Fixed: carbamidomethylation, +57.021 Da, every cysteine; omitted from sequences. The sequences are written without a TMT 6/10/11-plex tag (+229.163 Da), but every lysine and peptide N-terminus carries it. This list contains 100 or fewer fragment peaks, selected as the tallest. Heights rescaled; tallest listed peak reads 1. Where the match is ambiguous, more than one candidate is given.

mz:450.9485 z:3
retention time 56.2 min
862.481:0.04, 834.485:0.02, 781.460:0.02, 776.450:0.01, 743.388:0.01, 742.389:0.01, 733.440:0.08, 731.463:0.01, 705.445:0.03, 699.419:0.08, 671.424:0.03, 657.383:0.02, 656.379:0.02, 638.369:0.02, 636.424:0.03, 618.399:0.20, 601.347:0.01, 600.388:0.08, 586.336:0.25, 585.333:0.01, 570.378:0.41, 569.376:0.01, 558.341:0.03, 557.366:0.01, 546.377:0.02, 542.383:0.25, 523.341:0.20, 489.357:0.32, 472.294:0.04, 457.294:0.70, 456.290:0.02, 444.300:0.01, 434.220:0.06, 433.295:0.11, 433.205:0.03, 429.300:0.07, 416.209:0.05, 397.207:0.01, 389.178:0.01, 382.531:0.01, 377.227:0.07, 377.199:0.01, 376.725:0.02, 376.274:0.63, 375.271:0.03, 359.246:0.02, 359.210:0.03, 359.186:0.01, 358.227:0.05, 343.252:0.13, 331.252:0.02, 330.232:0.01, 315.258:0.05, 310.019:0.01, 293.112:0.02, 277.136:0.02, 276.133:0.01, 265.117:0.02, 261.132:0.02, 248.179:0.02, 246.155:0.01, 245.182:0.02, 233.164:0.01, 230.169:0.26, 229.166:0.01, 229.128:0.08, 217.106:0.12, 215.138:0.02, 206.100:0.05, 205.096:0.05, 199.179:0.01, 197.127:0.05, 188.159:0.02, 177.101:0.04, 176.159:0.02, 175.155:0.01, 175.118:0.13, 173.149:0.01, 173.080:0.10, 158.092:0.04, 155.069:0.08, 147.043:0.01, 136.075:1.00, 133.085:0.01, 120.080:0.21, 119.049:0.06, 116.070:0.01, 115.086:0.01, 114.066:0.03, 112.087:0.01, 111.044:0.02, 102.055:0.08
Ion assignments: 376.274 (y1) | 489.357 (y2) | 245.182 (y2(2+)) | 618.399 (y3) | 781.460 (y4) | 343.252 (b1) | 457.294 (b2) | 570.378 (b3) | 733.440 (b4) | 862.481 (b5) | 359.246 (y1-17) | 600.388 (y3-18) | 315.258 (a1) | 429.300 (a2) | 542.383 (a3) | 705.445 (a4) | 834.485 (a5) | 265.117 (YE-28 internal) | 293.112 (YE internal) | 102.055 (E immonium) | 136.075 (Y immonium) | 230.169 (tag ion)
Likeliest peptide: LNLYELK
Match probability: 98%
Other possibilities: none in contention
Error: -6.5 ppm
Intensity explained: 62%
Bonds covered: 6 of 6
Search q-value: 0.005
Residues whose order the peaks leave open: none

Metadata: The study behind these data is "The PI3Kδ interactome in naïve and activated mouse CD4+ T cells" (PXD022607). The sample was prepared from Mus musculus. Experimental condition: material: CD4+ T cell blasts; extract: streptavidin affinity purification; mixed: p110δ-AviTag vs control pull-down, unstimulated vs TCR-stimulated. Proteolytic enzyme: trypsin. Tandem mass spectra were obtained on Q Exactive Plus by means of HCD fragmentation.